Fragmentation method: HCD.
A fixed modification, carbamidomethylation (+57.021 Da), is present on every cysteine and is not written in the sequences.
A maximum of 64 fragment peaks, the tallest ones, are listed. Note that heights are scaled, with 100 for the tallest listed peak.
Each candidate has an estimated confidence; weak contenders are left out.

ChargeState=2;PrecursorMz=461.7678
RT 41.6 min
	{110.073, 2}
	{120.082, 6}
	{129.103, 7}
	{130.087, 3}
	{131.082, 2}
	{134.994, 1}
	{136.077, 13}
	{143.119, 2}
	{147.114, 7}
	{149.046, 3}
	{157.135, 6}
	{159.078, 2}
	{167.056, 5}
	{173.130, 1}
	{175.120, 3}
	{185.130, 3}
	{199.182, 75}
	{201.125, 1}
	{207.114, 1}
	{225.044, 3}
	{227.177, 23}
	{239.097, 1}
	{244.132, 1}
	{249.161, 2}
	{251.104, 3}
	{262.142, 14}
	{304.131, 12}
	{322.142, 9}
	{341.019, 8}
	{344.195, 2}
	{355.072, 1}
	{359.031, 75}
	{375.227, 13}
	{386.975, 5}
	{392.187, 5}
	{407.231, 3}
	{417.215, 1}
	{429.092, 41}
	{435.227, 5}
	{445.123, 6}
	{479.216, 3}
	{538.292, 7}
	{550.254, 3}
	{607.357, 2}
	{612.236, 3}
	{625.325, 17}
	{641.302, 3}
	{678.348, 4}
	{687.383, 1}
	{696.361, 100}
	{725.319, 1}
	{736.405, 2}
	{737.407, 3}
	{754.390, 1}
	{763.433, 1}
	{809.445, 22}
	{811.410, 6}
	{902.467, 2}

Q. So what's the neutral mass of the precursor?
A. The m/z less the proton mass (1.00728), all multiplied by 2, is 921.521 Da.

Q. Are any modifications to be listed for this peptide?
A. Negative.

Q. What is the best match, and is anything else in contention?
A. ILASYLDK (firm, 99%)

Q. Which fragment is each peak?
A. 129.103 y1-H2O+, 130.087 y1-NH3+, 131.082 int(AS-CO), 136.077 imm(Y), 147.114 y1+, 157.135 int(LA-CO), 159.078 int(AS), 185.130 int(LA), 199.182 a2+, 227.177 b2+, 244.132 y2-H2O+, 251.104 int(SY), 262.142 y2+, 304.131 int(ASY-H2O), 322.142 int(ASY), 375.227 y3+, 392.187 int(YLD), 435.227 int(LASY), 479.216 int(SYLD), 538.292 y4+, 625.325 y5+, 678.348 y6-H2O+, 696.361 y6+, 809.445 y7+

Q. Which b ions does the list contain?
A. b2.